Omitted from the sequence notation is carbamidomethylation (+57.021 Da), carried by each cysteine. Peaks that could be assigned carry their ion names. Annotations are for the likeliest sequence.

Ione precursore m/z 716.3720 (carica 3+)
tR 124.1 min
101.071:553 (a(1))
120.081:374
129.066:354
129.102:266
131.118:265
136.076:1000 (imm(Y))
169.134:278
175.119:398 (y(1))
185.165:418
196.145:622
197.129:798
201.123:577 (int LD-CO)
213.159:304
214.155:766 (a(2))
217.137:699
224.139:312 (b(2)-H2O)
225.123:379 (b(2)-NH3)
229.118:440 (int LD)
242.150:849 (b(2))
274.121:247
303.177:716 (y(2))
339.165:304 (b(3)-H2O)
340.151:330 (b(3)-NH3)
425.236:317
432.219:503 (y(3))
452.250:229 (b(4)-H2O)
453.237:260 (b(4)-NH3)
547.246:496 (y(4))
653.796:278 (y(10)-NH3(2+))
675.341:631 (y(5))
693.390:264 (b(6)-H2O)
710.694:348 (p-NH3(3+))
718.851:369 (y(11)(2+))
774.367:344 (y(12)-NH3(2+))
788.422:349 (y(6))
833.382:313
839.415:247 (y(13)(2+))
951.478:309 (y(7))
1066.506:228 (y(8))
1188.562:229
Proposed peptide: QLDLLQLQEDYIKDEQR, confident, 99%
Formula: C93H151N25O33
Calculated monoisotopic mass: 2146.0906 Da
Precursor error: +1.7 ppm
Bonds covered: 11 of 16
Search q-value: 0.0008
Source protein: 26S proteasome regulatory subunit 6B homolog (DASC09_022600, A0AAV5QKA2)
Position in protein: 52-68
Precursor neutral mass: 2146.094 Da
Order not shown by the fragments: Q1-L2, D3-L4, L5-Q6, L7-E9

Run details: The biological source of the sample is Saccharomycopsis capsularis. Proteins were proteolysed with trypsin. How were the spectra acquired? On Q Exactive, using HCD.